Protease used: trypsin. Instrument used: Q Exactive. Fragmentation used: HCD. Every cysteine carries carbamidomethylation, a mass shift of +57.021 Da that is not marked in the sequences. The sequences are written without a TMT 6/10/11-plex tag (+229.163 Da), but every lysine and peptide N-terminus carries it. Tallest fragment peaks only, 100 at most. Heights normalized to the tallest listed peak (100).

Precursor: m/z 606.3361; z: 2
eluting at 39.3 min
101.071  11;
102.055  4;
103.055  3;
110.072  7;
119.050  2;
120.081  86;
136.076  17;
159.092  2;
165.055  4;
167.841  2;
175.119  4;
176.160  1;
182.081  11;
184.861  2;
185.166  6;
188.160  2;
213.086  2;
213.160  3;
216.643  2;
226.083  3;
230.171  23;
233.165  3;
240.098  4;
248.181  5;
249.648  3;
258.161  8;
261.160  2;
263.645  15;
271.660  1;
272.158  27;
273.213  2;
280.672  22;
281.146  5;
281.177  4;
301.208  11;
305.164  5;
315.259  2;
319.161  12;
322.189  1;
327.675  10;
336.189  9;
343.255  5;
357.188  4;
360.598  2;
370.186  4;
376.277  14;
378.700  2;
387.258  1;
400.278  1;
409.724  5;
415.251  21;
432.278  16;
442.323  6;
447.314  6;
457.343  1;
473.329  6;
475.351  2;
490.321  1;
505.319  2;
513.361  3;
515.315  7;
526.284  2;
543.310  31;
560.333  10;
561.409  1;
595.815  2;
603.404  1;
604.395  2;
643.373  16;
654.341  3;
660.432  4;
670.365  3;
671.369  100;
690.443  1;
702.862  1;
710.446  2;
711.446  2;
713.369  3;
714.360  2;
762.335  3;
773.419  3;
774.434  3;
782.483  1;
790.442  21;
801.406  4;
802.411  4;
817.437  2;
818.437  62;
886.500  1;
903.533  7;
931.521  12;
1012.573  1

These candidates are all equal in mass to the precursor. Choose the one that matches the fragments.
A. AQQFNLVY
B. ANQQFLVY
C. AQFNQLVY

Option B, ANQQFLVY. Compare the matched b and y ions: 5 for A, 7 for B and 5 for C.

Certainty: confident, 99%
Interpreted peaks:
mz,ion
101.071,Imm-Q
120.081,Imm-F
136.076,Imm-Y
182.081,y1
185.166,LV-CO internal
213.160,LV internal
230.171,whole tag
233.165,FL-CO internal
261.160,FL internal
273.213,a1
301.208,b1
387.258,a2
415.251,b2
515.315,a3
526.284,b3-NH3
543.310,b3
643.373,a4
654.341,b4-NH3
671.369,b4
790.442,a5
801.406,b5-NH3
802.411,b5-NH3 iso1
818.437,b5
931.521,b6
1012.573,b7-H2O